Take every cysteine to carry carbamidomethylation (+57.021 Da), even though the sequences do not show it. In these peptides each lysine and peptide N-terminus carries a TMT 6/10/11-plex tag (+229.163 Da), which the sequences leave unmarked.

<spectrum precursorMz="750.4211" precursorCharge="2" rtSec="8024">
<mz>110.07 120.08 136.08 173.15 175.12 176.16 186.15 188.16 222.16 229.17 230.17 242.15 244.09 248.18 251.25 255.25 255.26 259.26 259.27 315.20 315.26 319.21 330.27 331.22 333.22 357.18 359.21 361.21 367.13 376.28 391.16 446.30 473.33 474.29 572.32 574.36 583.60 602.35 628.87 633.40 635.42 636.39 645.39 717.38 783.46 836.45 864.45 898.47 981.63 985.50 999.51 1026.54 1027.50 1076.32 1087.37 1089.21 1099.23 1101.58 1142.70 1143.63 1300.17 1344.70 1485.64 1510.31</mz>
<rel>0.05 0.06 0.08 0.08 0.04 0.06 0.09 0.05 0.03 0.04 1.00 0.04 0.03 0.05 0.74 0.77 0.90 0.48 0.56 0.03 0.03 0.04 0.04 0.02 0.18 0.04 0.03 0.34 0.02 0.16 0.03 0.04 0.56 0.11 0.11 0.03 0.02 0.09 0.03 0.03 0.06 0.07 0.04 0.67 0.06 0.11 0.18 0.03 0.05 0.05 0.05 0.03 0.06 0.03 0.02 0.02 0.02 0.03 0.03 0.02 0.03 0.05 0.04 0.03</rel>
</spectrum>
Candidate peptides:
* MLQDFYPK | confident
Modified residues: only the fixed ones; Molecular formula: C65[13C]8H112N12[15N]2O17S; Monoisotopic mass: 1498.8260 Da; Precursor mass error: +1.1 ppm; Cleavages seen: 7 of 7; Neutral mass: 1498.828 Da; Order not shown by the fragments: none
Ion assignments:
376.28: y1
473.33: y2
636.39: y3
783.46: y4
1026.54: y6
361.21: b1
474.29: b2
602.35: b3
717.38: b4
864.45: b5
1027.50: b6
333.22: a1
446.30: a2
574.36: a3
836.45: a5
999.51: a6
357.18: int. LQD
391.16: int. QDF
120.08: F immonium
136.08: Y immonium
230.17: tag ion

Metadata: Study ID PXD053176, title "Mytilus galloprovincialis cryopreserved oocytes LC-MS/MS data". The sample material stems from Mytilus galloprovincialis. Enzyme used for proteolysis: trypsin. Measurements were performed with LTQ Orbitrap Elite as the instrument.